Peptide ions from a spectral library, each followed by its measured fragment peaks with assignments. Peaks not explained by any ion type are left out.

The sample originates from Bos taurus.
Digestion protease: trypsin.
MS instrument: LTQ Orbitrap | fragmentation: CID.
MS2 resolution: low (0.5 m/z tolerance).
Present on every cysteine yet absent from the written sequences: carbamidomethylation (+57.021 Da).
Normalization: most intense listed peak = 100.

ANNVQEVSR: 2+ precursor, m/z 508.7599
262.2 -- 42 (y2+)
361.4 -- 22 (y3+)
399.1 -- 65 (b4+)
618.4 -- 100 (y5+)
638.4 -- 24 (b6-H2O+)
755.5 -- 20 (b7+)
831.5 -- 36 (y7+)
Confidence: confident, 99%